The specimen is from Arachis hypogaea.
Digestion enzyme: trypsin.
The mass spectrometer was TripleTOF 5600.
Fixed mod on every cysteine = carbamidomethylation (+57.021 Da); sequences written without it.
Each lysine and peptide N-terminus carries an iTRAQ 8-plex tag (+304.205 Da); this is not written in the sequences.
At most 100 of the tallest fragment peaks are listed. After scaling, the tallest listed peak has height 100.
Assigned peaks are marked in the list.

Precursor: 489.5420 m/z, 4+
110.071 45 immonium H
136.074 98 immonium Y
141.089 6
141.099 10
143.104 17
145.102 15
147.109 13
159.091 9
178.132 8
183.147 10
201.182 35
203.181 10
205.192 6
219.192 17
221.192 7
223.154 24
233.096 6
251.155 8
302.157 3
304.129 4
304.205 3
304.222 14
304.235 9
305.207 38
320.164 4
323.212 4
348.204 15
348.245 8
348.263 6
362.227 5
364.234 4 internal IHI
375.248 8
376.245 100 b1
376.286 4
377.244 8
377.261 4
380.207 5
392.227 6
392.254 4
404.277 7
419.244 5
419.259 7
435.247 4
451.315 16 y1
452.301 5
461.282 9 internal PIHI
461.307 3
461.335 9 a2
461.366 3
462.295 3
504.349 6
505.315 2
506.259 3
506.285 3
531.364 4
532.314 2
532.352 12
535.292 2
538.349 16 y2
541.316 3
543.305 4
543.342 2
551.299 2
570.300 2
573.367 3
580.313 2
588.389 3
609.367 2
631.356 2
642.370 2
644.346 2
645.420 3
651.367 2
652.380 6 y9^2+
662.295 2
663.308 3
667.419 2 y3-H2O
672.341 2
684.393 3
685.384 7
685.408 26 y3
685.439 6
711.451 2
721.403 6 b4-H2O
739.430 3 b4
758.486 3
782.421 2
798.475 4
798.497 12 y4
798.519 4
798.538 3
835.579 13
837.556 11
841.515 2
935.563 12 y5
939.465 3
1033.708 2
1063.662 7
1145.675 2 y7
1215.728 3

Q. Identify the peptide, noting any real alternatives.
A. ALYSAPIHIFSK
Est. probability: 0.99

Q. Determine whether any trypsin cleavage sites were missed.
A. None were missed.

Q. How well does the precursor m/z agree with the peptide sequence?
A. Error in ppm: -5.7 (calculated m/z 489.5448).